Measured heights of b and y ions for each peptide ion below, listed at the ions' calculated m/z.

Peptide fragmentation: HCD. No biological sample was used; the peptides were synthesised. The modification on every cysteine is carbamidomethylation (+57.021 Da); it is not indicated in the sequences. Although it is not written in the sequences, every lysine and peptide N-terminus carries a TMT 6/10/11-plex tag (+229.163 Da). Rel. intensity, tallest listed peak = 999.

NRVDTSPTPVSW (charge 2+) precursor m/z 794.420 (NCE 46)
205.097	789	y1
292.129	513	y2
344.213	316	b1
451.748	329	b6^2
488.250	66	y4
500.314	329	b2
550.799	131	b8^2
599.383	145	b3
714.410	999	b4
815.457	131	b5
902.489	289	b6
999.542	66	b7
1100.590	79	b8

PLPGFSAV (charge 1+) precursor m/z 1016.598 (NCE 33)
327.223	40	b1
440.307	999	b2
537.360	20	b3
577.298	200	y6
594.381	110	b4
741.450	150	b5
828.482	120	b6
899.519	110	b7

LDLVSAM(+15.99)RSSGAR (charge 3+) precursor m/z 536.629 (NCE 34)
175.119	799	y1
390.210	200	y4
458.281	999	b2
477.242	400	y5
571.365	999	b3
575.803	200	y11^2
670.434	400	b4

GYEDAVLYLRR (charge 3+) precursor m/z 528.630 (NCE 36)
175.119	559	y1
222.656	20	y3^2
287.192	40	b1
304.187	80	y4^2
331.220	40	y2
360.729	150	y5^2
410.264	70	y6^2
444.304	70	y3
445.782	749	y7^2
450.255	110	b2
503.296	90	y8^2
567.817	20	y9^2
579.298	170	b3
607.367	180	y4
649.349	30	y10^2
694.325	999	b4
705.385	170	b10^2
720.452	150	y5
765.362	679	b5
819.520	30	y6
864.430	310	b6
890.557	20	y7
977.514	90	b7
1140.578	20	b8
1253.661	20	b9